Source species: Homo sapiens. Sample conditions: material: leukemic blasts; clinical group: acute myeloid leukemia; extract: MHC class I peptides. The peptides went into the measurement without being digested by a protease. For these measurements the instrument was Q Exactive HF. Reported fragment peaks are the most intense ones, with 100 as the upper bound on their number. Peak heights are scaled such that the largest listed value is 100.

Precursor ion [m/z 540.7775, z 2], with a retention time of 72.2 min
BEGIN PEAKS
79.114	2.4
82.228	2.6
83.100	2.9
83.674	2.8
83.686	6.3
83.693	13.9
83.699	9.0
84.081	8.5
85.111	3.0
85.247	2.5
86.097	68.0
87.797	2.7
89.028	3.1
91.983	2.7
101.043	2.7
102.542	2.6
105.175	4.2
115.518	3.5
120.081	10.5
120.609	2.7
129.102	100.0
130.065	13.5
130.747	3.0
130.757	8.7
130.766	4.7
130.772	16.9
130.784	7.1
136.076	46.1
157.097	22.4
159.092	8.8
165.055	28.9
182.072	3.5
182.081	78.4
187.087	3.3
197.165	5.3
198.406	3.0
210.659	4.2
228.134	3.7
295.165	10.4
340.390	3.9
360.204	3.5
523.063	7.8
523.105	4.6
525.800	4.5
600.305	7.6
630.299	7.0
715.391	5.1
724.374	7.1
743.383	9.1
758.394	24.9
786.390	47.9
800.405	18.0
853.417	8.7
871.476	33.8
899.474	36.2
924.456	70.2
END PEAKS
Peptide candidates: {"GVAERSWLY": "very high"}
Mods: none
Calculated mass: 1079.5400 Da
Error: +0.4 ppm
Backbone bonds with an ion: 6 of 8
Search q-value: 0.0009
Taxon: Homo sapiens
Measured neutral mass: 1079.540 Da
Ion assignments: y1 at 182.081, y2 at 295.165, y5 at 724.374, y6 at 853.417, y7 at 924.456, b2 at 157.097, b3 at 228.134, b6 at 600.305, b7 at 786.390, b8 at 899.474, a2 at 129.102, a7 at 758.394, a8 at 871.476, Imm-L/I at 86.097, Imm-Y at 136.076, Imm-W at 159.092